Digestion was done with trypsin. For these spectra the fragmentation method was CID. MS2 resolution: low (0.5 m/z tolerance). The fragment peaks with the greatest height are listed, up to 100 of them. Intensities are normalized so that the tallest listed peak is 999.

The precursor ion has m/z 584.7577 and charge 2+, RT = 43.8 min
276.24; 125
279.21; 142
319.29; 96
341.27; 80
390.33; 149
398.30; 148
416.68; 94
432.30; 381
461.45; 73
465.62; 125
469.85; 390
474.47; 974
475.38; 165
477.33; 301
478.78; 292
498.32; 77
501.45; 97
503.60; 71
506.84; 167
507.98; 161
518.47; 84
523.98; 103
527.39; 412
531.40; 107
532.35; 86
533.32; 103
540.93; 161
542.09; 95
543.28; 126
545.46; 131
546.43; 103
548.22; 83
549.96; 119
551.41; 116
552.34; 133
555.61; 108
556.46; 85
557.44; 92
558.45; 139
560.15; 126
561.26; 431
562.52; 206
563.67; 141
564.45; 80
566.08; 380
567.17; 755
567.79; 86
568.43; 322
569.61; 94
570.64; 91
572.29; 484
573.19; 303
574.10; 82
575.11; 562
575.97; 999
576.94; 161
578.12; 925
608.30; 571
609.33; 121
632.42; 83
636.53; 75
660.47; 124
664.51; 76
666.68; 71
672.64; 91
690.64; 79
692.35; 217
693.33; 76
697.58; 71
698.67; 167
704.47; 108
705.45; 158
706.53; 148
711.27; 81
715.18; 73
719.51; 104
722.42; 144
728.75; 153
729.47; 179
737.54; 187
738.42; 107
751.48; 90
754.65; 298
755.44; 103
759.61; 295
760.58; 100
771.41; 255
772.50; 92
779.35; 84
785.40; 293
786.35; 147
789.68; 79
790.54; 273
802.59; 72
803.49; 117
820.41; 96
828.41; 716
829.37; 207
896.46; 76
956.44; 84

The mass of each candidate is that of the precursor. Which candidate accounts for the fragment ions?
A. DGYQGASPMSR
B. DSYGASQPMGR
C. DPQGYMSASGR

Which one? C, DPQGYMSASGR.

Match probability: 0.99
Peak assignments:
m/z 319.29: y3
m/z 390.33: y4
m/z 477.33: y5
m/z 608.30: y6
m/z 771.41: y7
m/z 828.41: y8
m/z 956.44: y9
m/z 527.39: y10^2+
m/z 341.27: b3
m/z 398.30: b4
m/z 561.26: b5
m/z 692.35: b6
m/z 779.35: b7
m/z 543.28: b5-H2O
m/z 575.97: parent-H2O^2+
m/z 609.33: y6 M+1
m/z 693.33: b6 M+1
m/z 772.50: y7 M+1
m/z 829.37: y8 M+1